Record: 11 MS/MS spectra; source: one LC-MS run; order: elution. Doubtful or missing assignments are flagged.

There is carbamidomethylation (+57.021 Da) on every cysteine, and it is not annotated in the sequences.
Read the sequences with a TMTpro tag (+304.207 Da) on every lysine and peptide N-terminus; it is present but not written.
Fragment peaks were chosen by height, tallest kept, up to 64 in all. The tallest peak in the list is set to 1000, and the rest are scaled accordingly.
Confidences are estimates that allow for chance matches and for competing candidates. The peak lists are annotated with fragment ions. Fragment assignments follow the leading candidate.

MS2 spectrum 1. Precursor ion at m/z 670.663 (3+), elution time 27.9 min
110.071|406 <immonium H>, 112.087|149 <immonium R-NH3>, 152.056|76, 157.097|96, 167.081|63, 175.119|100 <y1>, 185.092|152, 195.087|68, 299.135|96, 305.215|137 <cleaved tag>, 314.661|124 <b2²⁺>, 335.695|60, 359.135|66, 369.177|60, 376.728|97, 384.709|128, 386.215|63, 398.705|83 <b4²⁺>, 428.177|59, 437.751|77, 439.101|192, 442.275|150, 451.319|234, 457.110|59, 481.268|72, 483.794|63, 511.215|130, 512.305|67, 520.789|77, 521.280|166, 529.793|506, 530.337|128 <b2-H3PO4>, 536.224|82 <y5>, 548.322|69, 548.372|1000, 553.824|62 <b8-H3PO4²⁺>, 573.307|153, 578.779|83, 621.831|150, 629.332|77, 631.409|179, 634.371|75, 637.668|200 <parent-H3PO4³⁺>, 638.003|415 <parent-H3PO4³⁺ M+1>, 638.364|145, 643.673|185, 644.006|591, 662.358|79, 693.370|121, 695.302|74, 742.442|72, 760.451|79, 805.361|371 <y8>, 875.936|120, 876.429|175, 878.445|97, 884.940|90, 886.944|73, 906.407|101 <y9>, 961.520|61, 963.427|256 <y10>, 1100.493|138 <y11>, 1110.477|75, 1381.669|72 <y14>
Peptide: RS[Phospho]PALHGTPTAGCGSR picked at isotope +1
Confidence in the match: 0.99
Molecular formula: C73[13C]7H135N26[15N]2O28PS

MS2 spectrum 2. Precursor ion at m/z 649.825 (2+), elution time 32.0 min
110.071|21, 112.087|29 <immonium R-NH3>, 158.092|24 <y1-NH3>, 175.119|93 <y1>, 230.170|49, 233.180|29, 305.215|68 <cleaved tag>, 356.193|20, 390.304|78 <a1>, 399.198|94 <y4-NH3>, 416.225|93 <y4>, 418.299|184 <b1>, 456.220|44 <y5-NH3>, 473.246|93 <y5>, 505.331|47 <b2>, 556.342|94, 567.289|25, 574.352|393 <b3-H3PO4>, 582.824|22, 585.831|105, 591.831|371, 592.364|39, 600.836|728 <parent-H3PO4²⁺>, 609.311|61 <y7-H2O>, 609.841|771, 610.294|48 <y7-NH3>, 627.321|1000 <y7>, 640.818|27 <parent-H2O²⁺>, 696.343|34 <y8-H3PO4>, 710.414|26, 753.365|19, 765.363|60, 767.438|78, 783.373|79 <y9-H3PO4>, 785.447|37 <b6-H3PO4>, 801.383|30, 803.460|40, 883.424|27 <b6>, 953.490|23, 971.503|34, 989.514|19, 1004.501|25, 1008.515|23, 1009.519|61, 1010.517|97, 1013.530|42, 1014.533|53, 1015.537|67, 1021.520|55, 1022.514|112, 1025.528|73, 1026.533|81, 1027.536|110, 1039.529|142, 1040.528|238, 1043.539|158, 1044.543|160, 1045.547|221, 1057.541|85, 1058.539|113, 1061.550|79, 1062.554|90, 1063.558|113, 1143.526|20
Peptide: LSS[Phospho]PGGPGSR
Confidence in the match: 0.99
Molecular formula: C45[13C]7H89N14[15N]2O20P

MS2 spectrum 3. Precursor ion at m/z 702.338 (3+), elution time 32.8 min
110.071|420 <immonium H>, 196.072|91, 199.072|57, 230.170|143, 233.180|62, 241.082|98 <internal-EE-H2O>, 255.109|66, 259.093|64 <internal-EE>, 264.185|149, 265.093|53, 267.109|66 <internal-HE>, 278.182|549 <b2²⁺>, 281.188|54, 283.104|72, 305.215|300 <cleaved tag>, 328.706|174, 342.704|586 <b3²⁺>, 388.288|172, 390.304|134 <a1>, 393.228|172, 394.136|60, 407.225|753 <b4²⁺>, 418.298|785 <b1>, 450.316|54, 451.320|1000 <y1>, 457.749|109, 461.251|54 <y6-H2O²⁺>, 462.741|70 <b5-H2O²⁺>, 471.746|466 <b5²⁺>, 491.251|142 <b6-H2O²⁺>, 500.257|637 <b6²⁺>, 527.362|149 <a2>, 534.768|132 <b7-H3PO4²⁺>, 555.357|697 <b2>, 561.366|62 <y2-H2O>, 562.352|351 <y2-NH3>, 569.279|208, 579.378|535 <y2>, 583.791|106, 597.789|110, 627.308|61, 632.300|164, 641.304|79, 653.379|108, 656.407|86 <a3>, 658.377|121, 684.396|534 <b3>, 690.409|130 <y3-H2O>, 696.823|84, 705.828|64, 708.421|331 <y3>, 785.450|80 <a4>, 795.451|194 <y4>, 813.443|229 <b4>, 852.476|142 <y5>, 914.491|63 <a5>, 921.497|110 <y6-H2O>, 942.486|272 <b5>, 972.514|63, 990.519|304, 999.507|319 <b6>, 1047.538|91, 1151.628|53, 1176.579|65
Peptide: LHEEEGS[Phospho]SGSEQK
Confidence in the match: 0.50
Could also be: LHEEEGSS[Phospho]GSEQK - 0.50

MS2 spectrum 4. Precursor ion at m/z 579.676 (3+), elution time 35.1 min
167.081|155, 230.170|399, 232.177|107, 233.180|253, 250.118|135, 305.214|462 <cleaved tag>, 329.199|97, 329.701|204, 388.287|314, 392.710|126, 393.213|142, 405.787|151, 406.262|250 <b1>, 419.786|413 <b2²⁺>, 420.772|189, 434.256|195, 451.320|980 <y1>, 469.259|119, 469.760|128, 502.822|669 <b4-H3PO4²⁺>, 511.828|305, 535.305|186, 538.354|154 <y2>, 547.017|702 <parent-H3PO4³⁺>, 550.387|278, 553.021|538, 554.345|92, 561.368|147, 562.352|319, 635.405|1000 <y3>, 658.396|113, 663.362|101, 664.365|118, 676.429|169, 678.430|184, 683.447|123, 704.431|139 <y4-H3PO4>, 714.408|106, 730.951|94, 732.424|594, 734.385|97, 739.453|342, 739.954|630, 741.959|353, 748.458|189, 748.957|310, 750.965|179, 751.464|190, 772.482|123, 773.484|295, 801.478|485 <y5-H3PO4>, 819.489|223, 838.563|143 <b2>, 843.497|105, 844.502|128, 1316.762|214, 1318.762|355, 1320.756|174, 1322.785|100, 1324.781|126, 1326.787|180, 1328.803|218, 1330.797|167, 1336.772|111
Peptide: TKPS[Phospho]PSK
Confidence in the match: 0.99
Molecular formula: C56[13C]21H133N12[15N]6O23P

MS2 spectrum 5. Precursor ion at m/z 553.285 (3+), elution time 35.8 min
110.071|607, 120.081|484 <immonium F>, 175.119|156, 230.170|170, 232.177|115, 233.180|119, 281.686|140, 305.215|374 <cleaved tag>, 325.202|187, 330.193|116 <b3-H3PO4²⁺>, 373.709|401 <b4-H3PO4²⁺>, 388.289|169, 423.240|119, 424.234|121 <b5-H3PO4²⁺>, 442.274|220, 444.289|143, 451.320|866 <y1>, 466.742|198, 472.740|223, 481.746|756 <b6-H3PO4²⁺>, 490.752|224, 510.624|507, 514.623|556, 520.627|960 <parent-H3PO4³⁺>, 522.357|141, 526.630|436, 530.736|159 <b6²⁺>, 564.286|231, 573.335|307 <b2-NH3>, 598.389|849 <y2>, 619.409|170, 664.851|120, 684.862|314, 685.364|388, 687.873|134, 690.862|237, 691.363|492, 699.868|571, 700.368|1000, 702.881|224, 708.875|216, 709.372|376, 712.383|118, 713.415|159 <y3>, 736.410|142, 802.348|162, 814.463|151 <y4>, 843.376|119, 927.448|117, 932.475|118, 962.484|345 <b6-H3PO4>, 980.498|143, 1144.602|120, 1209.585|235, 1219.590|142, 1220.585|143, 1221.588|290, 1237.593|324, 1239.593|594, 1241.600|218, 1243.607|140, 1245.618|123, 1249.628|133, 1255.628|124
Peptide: RES[Phospho]STDFK
Confidence in the match: 0.40
Could also be: RESS[Phospho]TDFK - 0.10

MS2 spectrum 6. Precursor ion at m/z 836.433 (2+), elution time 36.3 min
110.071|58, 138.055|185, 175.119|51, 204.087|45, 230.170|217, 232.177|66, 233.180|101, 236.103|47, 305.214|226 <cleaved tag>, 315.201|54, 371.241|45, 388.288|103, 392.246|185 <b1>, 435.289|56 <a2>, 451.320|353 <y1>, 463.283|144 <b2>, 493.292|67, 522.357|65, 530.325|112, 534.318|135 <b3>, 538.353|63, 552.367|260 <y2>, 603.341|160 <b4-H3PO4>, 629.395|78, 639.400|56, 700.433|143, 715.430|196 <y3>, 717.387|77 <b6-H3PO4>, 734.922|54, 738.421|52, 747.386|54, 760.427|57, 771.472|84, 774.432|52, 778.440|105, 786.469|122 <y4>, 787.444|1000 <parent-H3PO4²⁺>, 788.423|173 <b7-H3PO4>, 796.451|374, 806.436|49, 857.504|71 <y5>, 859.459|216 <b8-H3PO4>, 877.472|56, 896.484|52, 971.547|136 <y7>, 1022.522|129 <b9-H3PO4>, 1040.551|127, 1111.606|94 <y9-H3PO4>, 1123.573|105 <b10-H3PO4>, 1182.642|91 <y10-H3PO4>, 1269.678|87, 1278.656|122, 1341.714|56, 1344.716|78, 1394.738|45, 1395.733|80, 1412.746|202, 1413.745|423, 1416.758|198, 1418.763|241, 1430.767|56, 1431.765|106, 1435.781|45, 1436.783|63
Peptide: SAAS[Phospho]GGAAYTK
Confidence in the match: 0.99
Molecular formula: C57[13C]14H117N14[15N]4O25P

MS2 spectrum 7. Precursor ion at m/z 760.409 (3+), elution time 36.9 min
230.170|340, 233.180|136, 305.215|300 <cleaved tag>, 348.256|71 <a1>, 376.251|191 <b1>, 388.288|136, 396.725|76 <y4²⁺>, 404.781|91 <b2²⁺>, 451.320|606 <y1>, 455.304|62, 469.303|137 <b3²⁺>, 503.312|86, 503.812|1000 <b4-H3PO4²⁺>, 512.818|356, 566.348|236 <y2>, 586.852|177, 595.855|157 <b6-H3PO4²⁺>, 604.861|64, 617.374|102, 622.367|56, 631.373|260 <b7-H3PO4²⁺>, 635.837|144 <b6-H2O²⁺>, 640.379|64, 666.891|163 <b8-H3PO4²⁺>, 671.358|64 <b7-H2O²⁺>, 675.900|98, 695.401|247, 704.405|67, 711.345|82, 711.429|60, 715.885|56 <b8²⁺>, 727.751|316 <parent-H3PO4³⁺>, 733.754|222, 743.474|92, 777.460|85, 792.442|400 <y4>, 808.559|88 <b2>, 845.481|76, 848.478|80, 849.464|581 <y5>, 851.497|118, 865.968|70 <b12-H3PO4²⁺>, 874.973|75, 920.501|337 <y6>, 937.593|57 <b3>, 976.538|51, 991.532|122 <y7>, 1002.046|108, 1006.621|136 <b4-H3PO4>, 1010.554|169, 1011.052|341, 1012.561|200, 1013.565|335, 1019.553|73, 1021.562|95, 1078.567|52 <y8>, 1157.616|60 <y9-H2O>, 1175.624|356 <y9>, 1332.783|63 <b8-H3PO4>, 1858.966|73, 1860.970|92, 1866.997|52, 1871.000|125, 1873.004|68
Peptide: AKES[Phospho]PSAAGPEDK
Confidence in the match: 0.99
Molecular formula: C77[13C]21H163N18[15N]6O34P

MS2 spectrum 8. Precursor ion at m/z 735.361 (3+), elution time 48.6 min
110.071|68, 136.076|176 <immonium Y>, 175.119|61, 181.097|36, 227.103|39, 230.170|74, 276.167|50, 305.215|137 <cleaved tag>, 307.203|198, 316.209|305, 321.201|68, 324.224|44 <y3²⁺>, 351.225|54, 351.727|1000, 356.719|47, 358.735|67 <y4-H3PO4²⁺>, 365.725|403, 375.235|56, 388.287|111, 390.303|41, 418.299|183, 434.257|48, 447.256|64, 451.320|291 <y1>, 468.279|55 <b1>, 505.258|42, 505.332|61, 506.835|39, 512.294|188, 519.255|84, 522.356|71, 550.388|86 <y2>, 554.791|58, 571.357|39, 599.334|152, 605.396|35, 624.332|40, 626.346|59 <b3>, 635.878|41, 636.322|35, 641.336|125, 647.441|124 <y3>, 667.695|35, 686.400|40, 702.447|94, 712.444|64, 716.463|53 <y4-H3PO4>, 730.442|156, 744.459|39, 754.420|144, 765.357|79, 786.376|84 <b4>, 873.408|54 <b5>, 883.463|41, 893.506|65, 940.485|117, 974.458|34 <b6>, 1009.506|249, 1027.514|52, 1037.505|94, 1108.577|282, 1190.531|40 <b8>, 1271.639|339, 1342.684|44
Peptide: YTGCSTSESLS[Phospho]PVK
Confidence in the match: 0.98
Molecular formula: C79[13C]14H153N18[15N]4O34PS

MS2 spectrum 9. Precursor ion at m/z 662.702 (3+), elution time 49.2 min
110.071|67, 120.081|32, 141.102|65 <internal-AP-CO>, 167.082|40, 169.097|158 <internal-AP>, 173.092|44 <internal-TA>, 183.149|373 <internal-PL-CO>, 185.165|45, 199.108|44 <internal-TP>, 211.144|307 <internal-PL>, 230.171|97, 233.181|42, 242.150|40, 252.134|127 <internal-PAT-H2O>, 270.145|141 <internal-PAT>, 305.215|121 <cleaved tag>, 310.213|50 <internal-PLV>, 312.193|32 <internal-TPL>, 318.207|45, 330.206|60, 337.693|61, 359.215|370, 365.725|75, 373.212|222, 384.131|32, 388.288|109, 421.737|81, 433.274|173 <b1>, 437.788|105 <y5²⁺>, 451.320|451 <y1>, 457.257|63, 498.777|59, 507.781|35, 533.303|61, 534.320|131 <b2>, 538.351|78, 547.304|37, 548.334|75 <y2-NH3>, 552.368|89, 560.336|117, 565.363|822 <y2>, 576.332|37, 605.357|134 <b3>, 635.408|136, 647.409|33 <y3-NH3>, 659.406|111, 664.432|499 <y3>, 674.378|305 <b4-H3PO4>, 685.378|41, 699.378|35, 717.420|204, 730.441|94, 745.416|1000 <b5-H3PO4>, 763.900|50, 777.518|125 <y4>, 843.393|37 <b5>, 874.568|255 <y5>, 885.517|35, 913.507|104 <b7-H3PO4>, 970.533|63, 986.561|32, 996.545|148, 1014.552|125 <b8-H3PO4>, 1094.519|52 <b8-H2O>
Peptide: QTAS[Phospho]APATPLVNK
Confidence in the match: 0.99
Molecular formula: C72[13C]14H147N18[15N]4O28P

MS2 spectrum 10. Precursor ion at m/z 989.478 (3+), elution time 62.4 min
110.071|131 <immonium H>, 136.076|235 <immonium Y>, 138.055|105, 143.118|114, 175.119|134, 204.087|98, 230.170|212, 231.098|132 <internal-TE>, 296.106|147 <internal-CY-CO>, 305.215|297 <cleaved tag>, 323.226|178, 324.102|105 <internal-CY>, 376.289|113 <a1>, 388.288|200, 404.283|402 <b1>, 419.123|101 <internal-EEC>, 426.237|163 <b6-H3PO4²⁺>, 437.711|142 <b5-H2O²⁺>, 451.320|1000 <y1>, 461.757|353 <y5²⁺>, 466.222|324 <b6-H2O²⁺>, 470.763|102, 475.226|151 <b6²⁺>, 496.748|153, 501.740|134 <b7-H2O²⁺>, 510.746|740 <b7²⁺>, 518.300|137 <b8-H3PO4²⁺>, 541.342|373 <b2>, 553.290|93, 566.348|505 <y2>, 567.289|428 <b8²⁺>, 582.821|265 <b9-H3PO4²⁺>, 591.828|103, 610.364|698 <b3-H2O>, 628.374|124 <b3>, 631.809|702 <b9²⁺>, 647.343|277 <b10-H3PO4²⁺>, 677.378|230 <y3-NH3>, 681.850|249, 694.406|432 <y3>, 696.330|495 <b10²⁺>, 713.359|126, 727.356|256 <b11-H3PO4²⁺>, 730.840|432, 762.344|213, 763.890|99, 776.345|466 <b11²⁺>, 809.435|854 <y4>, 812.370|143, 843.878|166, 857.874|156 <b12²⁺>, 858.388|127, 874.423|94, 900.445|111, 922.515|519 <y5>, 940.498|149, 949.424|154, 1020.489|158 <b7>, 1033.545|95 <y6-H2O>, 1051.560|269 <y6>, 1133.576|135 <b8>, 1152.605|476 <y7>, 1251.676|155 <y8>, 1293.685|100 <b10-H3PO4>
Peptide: VHSPS[Phospho]GALEECYVTEIDQDK picked at isotope +1
Confidence in the match: 0.65
Could also be: VHS[Phospho]PSGALEECYVTEIDQDK picked at isotope +1 - 0.35

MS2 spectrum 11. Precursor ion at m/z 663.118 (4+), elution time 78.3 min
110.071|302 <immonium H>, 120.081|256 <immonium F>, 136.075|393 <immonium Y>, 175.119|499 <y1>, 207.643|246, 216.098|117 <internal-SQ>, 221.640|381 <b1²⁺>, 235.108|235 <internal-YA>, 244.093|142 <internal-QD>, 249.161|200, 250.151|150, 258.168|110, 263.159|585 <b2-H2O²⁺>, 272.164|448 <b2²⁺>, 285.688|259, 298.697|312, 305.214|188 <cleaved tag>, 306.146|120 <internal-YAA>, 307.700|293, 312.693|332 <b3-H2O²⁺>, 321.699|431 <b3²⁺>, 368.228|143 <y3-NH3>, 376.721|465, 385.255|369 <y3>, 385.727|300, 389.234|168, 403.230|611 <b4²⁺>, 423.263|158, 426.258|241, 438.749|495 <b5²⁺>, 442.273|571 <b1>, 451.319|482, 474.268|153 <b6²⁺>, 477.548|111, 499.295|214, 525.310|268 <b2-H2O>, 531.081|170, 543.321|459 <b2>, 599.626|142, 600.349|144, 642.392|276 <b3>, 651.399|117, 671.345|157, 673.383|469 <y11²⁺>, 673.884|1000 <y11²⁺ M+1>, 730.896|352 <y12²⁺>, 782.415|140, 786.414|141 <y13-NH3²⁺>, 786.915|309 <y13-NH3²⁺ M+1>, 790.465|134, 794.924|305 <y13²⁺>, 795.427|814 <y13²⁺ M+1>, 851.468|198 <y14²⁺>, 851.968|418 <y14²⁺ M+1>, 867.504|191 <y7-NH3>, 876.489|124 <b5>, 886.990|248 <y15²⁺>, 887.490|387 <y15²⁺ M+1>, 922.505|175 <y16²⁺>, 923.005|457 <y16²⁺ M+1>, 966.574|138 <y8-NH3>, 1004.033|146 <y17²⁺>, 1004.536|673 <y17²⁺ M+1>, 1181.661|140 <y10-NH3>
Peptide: HTVYAALQDFSQVTLREPLR picked at isotope +1
Confidence in the match: 0.99
Molecular formula: C113[13C]7H191N31[15N]2O34

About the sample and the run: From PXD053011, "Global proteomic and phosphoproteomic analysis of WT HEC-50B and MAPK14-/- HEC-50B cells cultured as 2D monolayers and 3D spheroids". This sample is of Homo sapiens origin. Peptides were generated by digestion with trypsin. Fragmentation: HCD; instrument: Orbitrap Exploris 480.